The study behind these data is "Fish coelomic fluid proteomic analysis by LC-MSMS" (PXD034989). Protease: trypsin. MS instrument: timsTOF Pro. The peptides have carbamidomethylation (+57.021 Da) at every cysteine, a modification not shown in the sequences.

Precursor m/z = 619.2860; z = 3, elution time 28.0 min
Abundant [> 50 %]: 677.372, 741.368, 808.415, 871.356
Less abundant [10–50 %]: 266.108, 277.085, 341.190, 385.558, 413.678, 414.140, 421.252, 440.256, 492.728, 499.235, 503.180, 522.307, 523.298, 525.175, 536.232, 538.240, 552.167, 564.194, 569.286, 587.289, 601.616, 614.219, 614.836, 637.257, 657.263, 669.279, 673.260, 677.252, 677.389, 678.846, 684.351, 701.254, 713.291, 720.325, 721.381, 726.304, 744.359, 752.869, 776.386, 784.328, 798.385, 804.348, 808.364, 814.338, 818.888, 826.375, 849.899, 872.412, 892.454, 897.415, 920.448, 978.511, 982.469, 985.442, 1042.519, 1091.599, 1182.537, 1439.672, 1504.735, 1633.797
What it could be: {"SAEM[+15.9949]EHLGIMGPM[+15.9949]VHGK": 0.99}
PTMs: oxidation on M4 and oxidation on M13 | Theoretical neutral mass: 1854.8427 Da | Precursor error: -3.5 ppm | Explained intensity: 54% | Bonds covered: 10 of 16 | From protein: ferroxidase (cp, A0A6P6J1W4) | Position in protein: 812-828 | Order not fixed by the main ion series: S1-E5, H15-K17
Assigned peaks:
- y7-CH4SO, 677.372
- b8, 871.356
- y8-CH4SO, 808.415
- y7, 741.368
- y14-CH4SO, 1504.735
- y8, 872.412
- b6, 701.254
- a6, 673.260
- b9(2+), 492.728
- b6-CH4SO, 637.257
- y3, 341.190
- y10-CH4SO, 978.511
- y10, 1042.519
- y6, 684.351
- b7, 814.338
- y11-CH4SO, 1091.599
- internal-M[+15.9949]EH, 414.140
- internal-PM[+15.9949]VHG, 538.240
- b9-CH4SO, 920.448
- y5, 587.289
- y4, 440.256
- y5-CH4SO, 523.298
- b5, 564.194
- internal-HLGI, 421.252